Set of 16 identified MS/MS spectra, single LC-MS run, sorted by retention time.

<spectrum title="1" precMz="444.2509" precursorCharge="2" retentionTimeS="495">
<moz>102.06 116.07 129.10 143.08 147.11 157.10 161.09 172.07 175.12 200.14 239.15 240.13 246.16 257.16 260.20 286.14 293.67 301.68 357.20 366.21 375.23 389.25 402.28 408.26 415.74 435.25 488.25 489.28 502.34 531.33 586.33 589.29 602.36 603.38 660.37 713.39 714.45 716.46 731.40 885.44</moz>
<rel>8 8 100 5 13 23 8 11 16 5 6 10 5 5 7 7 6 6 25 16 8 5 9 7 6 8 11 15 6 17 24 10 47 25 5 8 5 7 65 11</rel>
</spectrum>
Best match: GVEAEVKR
Probability: 99%
Alternative assignments: n/a
Precursor error: +0.0 ppm
Matched intensity: 58%
Marked peaks: 102.06 = imm. E, 129.10 = a2, 157.10 = b2, 175.12 = y1, 257.16 = y4-H2O^2+, 286.14 = b3, 301.68 = y5^2+, 366.21 = y6^2+, 402.28 = y3, 415.74 = y7^2+, 435.25 = parent-H2O^2+, 531.33 = y4, 602.36 = y5, 713.39 = b7, 731.40 = y6
Further peaks fit a co-eluting peptide: GNITINKK (2+), giving 147.11 = y1, 172.07 = b2, 389.25 = y3, 502.34 = y4, 603.38 = y5, 716.46 = y6

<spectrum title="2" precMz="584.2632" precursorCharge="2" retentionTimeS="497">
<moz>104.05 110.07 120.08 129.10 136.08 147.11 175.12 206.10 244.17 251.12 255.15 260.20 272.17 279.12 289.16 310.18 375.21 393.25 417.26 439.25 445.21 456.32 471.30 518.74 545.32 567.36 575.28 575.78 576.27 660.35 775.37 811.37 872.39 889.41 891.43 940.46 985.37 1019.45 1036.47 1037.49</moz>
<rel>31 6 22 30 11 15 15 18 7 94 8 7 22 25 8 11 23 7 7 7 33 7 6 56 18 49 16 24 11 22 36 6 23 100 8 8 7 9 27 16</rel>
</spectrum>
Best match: MFNDDQKNR
Probability: 99%
Alternative assignments: n/a
Precursor error: -1.7 ppm
Matched intensity: 61%
Marked peaks: 104.05 = imm. M, 120.08 = imm. F, 175.12 = y1, 251.12 = a2, 279.12 = b2, 289.16 = y2, 417.26 = y3, 445.21 = y7^2+, 518.74 = y8^2+, 545.32 = y4, 660.35 = y5, 775.37 = y6, 872.39 = y7-NH3, 889.41 = y7, 1019.45 = y8-NH3, 1036.47 = y8

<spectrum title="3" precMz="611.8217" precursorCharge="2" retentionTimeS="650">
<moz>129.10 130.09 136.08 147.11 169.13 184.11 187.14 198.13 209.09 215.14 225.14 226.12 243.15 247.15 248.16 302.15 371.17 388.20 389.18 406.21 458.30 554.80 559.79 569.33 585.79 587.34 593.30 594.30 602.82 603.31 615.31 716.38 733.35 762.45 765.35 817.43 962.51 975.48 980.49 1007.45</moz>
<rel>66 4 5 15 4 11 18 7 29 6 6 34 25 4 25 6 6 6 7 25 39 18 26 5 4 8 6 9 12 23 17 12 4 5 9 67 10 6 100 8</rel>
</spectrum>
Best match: NKYTEEPITK
Probability: 99%
Alternative assignments: n/a
Precursor error: +3.9 ppm
Matched intensity: 78%
Marked peaks: 129.10 = y1-H2O, 130.09 = y1-NH3, 136.08 = imm. Y, 147.11 = y1, 187.14 = internal IT-CO, 215.14 = internal IT, 225.14 = b2-H2O, 226.12 = b2-NH3, 243.15 = b2, 248.16 = y2, 388.20 = b3-H2O, 389.18 = b3-NH3, 406.21 = b3, 458.30 = y4, 554.80 = y9^2+, 569.33 = y5-H2O, 587.34 = y5, 602.82 = parent-H2O^2+, 603.31 = parent-NH3^2+, 716.38 = y6, 765.35 = b6, 817.43 = y7, 975.48 = b8, 980.49 = y8

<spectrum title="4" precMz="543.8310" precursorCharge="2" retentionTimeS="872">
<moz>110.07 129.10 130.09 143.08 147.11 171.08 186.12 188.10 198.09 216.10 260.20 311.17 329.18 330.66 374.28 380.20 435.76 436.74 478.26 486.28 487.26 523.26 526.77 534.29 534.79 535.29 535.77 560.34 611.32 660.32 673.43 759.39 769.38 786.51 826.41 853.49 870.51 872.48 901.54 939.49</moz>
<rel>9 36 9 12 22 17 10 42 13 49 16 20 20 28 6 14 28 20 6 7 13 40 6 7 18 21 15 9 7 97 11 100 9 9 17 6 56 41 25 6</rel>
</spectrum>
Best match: GKDLLADVKK
Probability: 90%
Alternative assignments: n/a
Precursor error: +2.7 ppm
Matched intensity: 15%
Marked peaks: 129.10 = y1-H2O, 130.09 = y1-NH3, 147.11 = y1, 186.12 = b2, 374.28 = y3, 560.34 = y5, 673.43 = y6, 786.51 = y7, 901.54 = y8
Further peaks fit a co-eluting peptide: NTIVHSFNR (2+), giving 216.10 = b2, 329.18 = b3, 523.26 = y4, 660.32 = y5, 759.39 = y6, 872.48 = y7

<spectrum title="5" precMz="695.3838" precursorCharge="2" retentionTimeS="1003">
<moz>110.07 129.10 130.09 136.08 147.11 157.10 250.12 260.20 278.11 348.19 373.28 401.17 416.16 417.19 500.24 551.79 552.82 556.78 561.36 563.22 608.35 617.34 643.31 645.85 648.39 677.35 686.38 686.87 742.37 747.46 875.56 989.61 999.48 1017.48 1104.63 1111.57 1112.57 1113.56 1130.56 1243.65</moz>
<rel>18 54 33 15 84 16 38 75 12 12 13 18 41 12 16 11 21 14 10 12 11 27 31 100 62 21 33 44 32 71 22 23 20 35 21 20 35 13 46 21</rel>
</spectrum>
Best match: VGEDNKVSTSIIK
Probability: 99%
Alternative assignments: n/a
Precursor error: +1.4 ppm
Matched intensity: 81%
Marked peaks: 129.10 = a2, 130.09 = y1-NH3, 147.11 = y1, 157.10 = b2, 260.20 = y2, 373.28 = y3, 401.17 = b4, 500.24 = b10-H2O^2+, 552.82 = y10^2+, 556.78 = b11-H2O^2+, 561.36 = y5, 617.34 = y11^2+, 643.31 = b6, 645.85 = y12^2+, 648.39 = y6, 686.38 = parent-H2O^2+, 686.87 = parent-NH3^2+, 742.37 = b7, 747.46 = y7, 875.56 = y8, 989.61 = y9, 999.48 = b10-H2O, 1017.48 = b10, 1104.63 = y10, 1112.57 = b11-H2O, 1130.56 = b11, 1243.65 = b12

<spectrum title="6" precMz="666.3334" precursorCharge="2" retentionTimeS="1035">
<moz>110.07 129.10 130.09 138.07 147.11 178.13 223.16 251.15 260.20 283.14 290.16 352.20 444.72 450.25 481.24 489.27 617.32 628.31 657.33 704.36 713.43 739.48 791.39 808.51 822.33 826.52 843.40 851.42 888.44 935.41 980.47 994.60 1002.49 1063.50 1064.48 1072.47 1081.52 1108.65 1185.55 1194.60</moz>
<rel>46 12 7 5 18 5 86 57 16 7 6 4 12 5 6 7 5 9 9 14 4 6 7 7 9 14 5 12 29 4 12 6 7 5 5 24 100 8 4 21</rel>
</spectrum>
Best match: HITEFSQNDIK
Probability: 99%
Alternative assignments: n/a
Precursor error: +0.4 ppm
Matched intensity: 77%
Marked peaks: 110.07 = imm. H, 129.10 = y1-H2O, 130.09 = y1-NH3, 147.11 = y1, 223.16 = a2, 251.15 = b2, 260.20 = y2, 352.20 = b3, 481.24 = b4, 489.27 = y4, 617.32 = y5, 628.31 = b5, 657.33 = parent-H2O^2+, 704.36 = y6, 843.40 = b7, 851.42 = y7, 980.47 = y8, 1063.50 = y9-H2O, 1064.48 = y9-NH3, 1072.47 = b9, 1081.52 = y9, 1185.55 = b10, 1194.60 = y10
Further peaks fit a co-eluting peptide: RKVEILSPANPSSDNLQK (3+), giving 739.48 = b6, 791.39 = y7, 826.52 = b7, 888.44 = y8, 994.60 = b9, 1002.49 = y9, 1108.65 = b10

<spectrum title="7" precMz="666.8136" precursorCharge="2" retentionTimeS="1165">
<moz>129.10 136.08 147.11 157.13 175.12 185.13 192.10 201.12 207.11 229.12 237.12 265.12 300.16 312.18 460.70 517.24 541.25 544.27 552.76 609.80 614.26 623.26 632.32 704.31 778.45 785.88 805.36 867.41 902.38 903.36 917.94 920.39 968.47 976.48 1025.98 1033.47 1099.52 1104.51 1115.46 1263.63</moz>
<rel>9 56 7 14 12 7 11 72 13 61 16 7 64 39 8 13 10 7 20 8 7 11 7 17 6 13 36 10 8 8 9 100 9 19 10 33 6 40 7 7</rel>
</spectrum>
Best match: DIAIDTYNDHR
Probability: 99%
Alternative assignments: n/a
Precursor error: +1.5 ppm
Matched intensity: 78%
Marked peaks: 136.08 = imm. Y, 157.13 = internal IA-CO, 175.12 = y1, 185.13 = internal IA, 201.12 = a2, 229.12 = b2, 237.12 = internal TY-CO, 265.12 = internal TY, 300.16 = b3, 312.18 = y2, 460.70 = y7^2+, 517.24 = y8^2+, 541.25 = y4, 552.76 = y9^2+, 704.31 = y5, 805.36 = y6, 902.38 = y7-H2O, 903.36 = y7-NH3, 920.39 = y7, 1033.47 = y8, 1104.51 = y9

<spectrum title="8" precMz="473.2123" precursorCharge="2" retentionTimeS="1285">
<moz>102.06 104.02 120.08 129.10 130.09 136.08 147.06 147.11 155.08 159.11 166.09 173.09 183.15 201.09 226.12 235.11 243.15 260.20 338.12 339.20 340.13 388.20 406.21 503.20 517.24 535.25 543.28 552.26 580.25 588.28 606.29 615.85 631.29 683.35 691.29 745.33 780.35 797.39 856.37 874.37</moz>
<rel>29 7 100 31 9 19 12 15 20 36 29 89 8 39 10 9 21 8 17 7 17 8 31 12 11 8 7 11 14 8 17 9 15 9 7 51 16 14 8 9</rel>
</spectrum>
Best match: AENKYC[+71.0371]F
Probability: 90%
Alternative assignments: n/a
Marked peaks: 102.06 = imm. E, 120.08 = imm. F, 136.08 = imm. Y, 166.09 = y1, 173.09 = a2, 201.09 = b2, 243.15 = internal NK, 338.12 = internal YC[+71.0371], 340.13 = y2, 406.21 = internal NKY, 503.20 = y3, 535.25 = internal ENKY, 580.25 = internal NKYC[+71.0371], 588.28 = b5-H2O, 606.29 = b5, 631.29 = y4, 745.33 = y5, 856.37 = y6-H2O, 874.37 = y6

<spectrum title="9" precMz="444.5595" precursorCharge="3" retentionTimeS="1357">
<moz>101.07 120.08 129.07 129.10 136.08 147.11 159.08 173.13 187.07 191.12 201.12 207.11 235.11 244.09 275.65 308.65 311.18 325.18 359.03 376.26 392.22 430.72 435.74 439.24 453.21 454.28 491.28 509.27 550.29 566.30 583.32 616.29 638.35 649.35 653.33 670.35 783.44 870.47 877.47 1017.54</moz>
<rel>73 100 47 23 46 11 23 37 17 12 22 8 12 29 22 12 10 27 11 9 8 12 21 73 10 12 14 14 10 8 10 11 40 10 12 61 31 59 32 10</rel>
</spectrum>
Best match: GADAFSLSEHVAK
Probability: 99%
Alternative assignments: n/a
Precursor error: +3.7 ppm
Matched intensity: 62%
Marked peaks: 101.07 = a2, 120.08 = imm. F, 129.07 = b2, 129.10 = y1-H2O, 147.11 = y1, 159.08 = internal AD-CO, 187.07 = internal AD, 201.12 = y2-NH3, 207.11 = internal FS-CO, 235.11 = internal FS, 244.09 = b3, 392.22 = y7^2+, 435.74 = y8^2+, 453.21 = internal SEHV, 454.28 = y4, 509.27 = y9^2+, 566.30 = y5-NH3, 583.32 = y5, 653.33 = y6-NH3, 670.35 = y6, 783.44 = y7, 870.47 = y8, 1017.54 = y9

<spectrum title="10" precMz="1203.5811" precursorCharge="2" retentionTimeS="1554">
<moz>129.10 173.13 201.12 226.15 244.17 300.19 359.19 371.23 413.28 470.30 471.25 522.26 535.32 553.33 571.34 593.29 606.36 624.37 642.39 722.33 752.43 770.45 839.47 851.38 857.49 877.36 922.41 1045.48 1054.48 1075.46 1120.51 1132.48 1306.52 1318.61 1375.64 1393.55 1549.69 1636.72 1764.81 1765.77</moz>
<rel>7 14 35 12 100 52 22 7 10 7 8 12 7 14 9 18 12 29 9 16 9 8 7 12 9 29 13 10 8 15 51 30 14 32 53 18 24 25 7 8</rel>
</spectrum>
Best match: TVVLGTAQSC[+71.0371]GPTPTAEEAYDPK
Probability: 90%
Alternative assignments: n/a
Marked peaks: 129.10 = y1-H2O, 173.13 = a2, 201.12 = b2, 226.15 = y2-H2O, 244.17 = y2, 300.19 = b3, 359.19 = y3, 371.23 = internal VLGT, 413.28 = b4, 470.30 = b5, 522.26 = y4, 553.33 = b6-H2O, 571.34 = b6, 593.29 = y5, 624.37 = b7-H2O, 642.39 = b7, 722.33 = y6, 752.43 = b8-H2O, 770.45 = b8, 839.47 = b9-H2O, 851.38 = y7, 922.41 = y8, 1045.48 = y20-NH3^2+, 1120.51 = y10, 1318.61 = y12, 1375.64 = y13, 1549.69 = y14, 1636.72 = y15

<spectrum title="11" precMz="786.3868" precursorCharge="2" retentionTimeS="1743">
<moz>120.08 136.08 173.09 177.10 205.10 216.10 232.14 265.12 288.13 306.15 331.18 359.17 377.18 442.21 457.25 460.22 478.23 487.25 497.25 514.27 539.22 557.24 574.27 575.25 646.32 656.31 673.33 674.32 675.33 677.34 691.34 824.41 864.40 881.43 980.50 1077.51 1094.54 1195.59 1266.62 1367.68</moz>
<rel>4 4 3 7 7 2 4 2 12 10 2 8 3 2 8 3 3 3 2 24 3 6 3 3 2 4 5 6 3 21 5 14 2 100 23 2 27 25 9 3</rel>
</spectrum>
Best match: GFTATNVGFYGPQGR
Probability: 99%
Alternative assignments: n/a
Precursor error: +3.9 ppm
Matched intensity: 94%
Marked peaks: 120.08 = imm. F, 136.08 = imm. Y, 173.09 = internal TA, 177.10 = a2, 205.10 = b2, 216.10 = internal TN, 232.14 = y2, 288.13 = b3-H2O, 306.15 = b3, 359.17 = b4-H2O, 377.18 = b4, 457.25 = y4, 460.22 = b5-H2O, 478.23 = b5, 497.25 = y5-NH3, 514.27 = y5, 574.27 = b6-H2O, 575.25 = b6-NH3, 673.33 = b7-H2O, 674.32 = b7-NH3, 675.33 = y13-H2O^2+, 677.34 = y6, 691.34 = b7, 824.41 = y7, 864.40 = y8-NH3, 881.43 = y8, 980.50 = y9, 1077.51 = y10-NH3, 1094.54 = y10, 1195.59 = y11, 1266.62 = y12, 1367.68 = y13

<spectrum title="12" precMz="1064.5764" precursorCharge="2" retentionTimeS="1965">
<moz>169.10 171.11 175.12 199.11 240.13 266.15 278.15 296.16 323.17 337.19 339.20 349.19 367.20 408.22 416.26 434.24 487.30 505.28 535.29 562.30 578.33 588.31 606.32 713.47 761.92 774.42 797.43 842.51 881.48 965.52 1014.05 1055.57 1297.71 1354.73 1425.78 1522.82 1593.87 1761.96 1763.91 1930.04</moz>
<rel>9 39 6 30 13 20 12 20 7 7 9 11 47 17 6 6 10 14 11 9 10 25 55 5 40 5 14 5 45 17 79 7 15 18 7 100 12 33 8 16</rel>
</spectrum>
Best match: TPPAPAAPAGPTQEELLAQIR
Probability: 99%
Alternative assignments: n/a
Precursor error: +2.7 ppm
Matched intensity: 98%
Marked peaks: 169.10 = internal PA, 171.11 = a2, 175.12 = y1, 199.11 = b2, 240.13 = internal APA, 266.15 = internal PPA, 278.15 = b3-H2O, 296.16 = b3, 323.17 = internal PAGP, 337.19 = internal PAPA, 339.20 = a4, 349.19 = b4-H2O, 367.20 = b4, 408.22 = internal PAPAA, 416.26 = y3, 434.24 = internal PPAPA, 487.30 = y4, 505.28 = internal PPAPAA, 535.29 = b6, 578.33 = a7, 588.31 = b7-H2O, 606.32 = b7, 713.47 = y6, 761.92 = y14^2+, 774.42 = b9, 797.43 = y15^2+, 842.51 = y7, 881.48 = y17^2+, 965.52 = y19^2+, 1014.05 = y20^2+, 1055.57 = parent-H2O^2+, 1297.71 = y11, 1354.73 = y12, 1425.78 = y13, 1522.82 = y14, 1593.87 = y15, 1761.96 = y17, 1930.04 = y19

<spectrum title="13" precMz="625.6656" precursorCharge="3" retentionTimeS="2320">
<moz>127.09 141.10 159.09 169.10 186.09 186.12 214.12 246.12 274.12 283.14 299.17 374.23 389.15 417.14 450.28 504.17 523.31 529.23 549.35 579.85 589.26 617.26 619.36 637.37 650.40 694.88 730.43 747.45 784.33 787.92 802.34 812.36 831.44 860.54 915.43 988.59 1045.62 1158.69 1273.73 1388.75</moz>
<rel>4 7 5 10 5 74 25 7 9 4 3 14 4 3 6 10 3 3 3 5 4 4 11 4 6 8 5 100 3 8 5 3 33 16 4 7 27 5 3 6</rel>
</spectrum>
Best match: NVSWDDLGQIPTVFRK
Probability: 99%
Alternative assignments: n/a
Precursor error: +3.4 ppm
Matched intensity: 88%
Marked peaks: 159.09 = imm. W, 186.09 = internal GQ, 186.12 = a2, 214.12 = b2, 246.12 = internal SW-CO, 274.12 = internal SW, 283.14 = b3-H2O, 299.17 = internal LGQ, 374.23 = y6^2+, 389.15 = internal SWD, 417.14 = internal WDD, 450.28 = y3, 504.17 = internal SWDD, 523.31 = y9^2+, 549.35 = y4, 579.85 = y10^2+, 637.37 = y11^2+, 650.40 = y5, 694.88 = y12^2+, 730.43 = y6-NH3, 747.45 = y6, 787.92 = y13^2+, 812.36 = b7-H2O, 831.44 = y14^2+, 860.54 = y7, 988.59 = y8, 1045.62 = y9, 1158.69 = y10, 1273.73 = y11, 1388.75 = y12

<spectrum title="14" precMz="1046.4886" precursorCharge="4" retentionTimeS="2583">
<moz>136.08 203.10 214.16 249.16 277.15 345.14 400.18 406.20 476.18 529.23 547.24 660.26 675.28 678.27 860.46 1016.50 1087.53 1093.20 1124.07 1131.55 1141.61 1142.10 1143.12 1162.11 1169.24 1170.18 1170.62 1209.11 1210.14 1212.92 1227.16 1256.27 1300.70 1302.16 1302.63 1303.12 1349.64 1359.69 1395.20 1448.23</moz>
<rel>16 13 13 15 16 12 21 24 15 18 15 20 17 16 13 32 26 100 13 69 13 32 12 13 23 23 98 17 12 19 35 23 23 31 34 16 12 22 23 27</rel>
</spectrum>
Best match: TTSGAEMIDPNNYADGEGLSKPMDIIINAEDQTWRSDK
Probability: 90%
Alternative assignments: n/a
Precursor error: +2.3 ppm
Matched intensity: 51%
Marked peaks: 136.08 = imm. Y, 203.10 = b2, 345.14 = internal DQT, 400.18 = b5-H2O, 529.23 = b6-H2O, 547.24 = b6, 660.26 = b7-H2O, 675.28 = internal PNNYAD, 678.27 = b7, 1016.50 = y17^2+, 1093.20 = y29^3+, 1124.07 = y19^2+, 1131.55 = y30^3+, 1169.24 = y31^3+, 1209.11 = y21^2+, 1212.92 = y32^3+, 1302.16 = y23^2+, 1349.64 = y11, 1359.69 = y24^2+, 1395.20 = y25^2+

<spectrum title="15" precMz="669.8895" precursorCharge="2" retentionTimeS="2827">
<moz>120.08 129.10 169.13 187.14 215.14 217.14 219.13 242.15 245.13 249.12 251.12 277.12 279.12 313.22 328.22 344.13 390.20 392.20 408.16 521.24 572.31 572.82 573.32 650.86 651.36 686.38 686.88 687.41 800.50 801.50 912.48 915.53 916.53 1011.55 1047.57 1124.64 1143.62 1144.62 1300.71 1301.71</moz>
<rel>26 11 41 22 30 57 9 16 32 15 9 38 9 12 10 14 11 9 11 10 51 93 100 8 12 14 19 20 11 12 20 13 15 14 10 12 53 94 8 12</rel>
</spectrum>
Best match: TLLVGDFLFVSK
Probability: 90%
Alternative assignments: n/a
Precursor error: +3.7 ppm
Matched intensity: 15%
Marked peaks: 120.08 = imm. F, 129.10 = y1-H2O, 187.14 = a2, 215.14 = b2, 328.22 = b3, 912.48 = y8, 1011.55 = y9, 1124.64 = y10
Further peaks fit a co-eluting peptide: IMFEIAGVPMDIAKEALR (3+), giving 245.13 = b2, 392.20 = b3, 521.24 = b4, 800.50 = y7, 915.53 = y8, 1143.62 = y10

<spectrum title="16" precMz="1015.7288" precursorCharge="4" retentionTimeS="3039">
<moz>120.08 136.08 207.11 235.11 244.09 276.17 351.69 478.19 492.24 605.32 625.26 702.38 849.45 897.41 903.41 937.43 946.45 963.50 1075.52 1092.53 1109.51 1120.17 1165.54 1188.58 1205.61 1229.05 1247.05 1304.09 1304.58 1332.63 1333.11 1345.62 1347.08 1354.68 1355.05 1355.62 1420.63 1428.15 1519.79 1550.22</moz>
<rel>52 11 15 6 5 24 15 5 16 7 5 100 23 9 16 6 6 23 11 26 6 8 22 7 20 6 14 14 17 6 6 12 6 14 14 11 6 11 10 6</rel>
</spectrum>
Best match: SFQDFFQLETKSDERGDEGLYNTFLENFPITDTR
Probability: 90%
Alternative assignments: n/a
Precursor error: +1.2 ppm
Matched intensity: 79%
Marked peaks: 120.08 = imm. F, 136.08 = imm. Y, 207.11 = a2, 235.11 = b2, 244.09 = internal QD, 276.17 = y2, 351.69 = y6^2+, 478.19 = b4, 492.24 = y4, 605.32 = y5, 625.26 = b5, 702.38 = y6, 849.45 = y7, 903.41 = b23^3+, 946.45 = y8-NH3, 963.50 = y8, 1075.52 = y9-NH3, 1092.53 = y9, 1120.17 = b28^3+, 1165.54 = b20^2+, 1188.58 = y10-NH3, 1205.61 = y10, 1247.05 = b21^2+, 1304.09 = b22^2+, 1345.62 = b23-H2O^2+, 1428.15 = b24^2+

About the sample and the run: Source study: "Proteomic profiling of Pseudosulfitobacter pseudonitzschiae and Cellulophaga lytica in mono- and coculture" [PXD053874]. Organisms in this study: Cellulophaga lytica and Pseudosulfitobacter pseudonitzschiae. Sample conditions: material: cells from agar colonies; medium: RMAR agar (1.2% agar). Digestion of the proteins employed trypsin. These are HCD spectra acquired on Orbitrap Exploris 480.